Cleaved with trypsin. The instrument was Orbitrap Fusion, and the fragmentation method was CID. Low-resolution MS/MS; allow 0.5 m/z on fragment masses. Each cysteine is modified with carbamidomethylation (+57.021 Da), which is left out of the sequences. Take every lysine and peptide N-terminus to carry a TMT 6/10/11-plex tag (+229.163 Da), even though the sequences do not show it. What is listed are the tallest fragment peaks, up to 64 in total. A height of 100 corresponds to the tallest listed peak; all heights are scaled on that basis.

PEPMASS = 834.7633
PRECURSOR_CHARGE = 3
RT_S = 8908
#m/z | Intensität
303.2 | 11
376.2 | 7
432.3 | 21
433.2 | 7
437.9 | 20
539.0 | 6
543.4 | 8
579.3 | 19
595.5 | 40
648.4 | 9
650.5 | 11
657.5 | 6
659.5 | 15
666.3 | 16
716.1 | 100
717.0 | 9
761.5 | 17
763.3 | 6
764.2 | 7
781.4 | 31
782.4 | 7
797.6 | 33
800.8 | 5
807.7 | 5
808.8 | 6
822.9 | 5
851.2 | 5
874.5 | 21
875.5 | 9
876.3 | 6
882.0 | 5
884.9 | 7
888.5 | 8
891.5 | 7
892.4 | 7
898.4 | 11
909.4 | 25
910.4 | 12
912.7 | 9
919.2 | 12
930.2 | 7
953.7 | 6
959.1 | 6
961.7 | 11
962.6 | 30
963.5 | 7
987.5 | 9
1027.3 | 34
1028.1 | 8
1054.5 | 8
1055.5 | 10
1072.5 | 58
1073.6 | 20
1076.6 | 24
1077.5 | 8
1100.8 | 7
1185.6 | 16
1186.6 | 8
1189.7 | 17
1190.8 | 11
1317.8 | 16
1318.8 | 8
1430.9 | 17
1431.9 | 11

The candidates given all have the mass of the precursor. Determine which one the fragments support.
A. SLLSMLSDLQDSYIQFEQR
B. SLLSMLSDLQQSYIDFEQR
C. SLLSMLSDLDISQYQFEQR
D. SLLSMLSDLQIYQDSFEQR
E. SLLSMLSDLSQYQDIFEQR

The answer is SLLSMLSDLQIYQDSFEQR, option D. The b and y ions that match come to 12 for A, 13 for B, 10 for C, 17 for D and 11 for E.

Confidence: 0.99
Peak assignments: 303.2 is y2, 432.3 is y3, 433.2 is y3 isotope, 437.9 is b6++, 543.4 is b3, 579.3 is y4, 595.5 is b9++, 648.4 is y5-H2O or y10-H2O++, 650.5 is b10-H2O++, 657.5 is y10++, 659.5 is b10++, 666.3 is y5, 716.1 is b11++, 761.5 is b5, 763.3 is y6-H2O, 781.4 is y6, 782.4 is y6 isotope, 797.6 is b12++, 874.5 is b6, 875.5 is b6 isotope, 891.5 is y7-H2O, 892.4 is y7-NH3, 909.4 is y7, 910.4 is y7 isotope, 919.2 is b14++, 953.7 is b15-H2O++, 961.7 is b7, 962.6 is b15++, 1027.3 is b16-H2O++, 1054.5 is y8-H2O, 1055.5 is y8-NH3, 1072.5 is y8, 1073.6 is y8 isotope, 1076.6 is b8, 1077.5 is b8 isotope, 1100.8 is b17++, 1185.6 is y9, 1186.6 is y9 isotope, 1189.7 is b9, 1190.8 is b9 isotope, 1317.8 is b10, 1318.8 is b10 isotope, 1430.9 is b11, 1431.9 is b11 isotope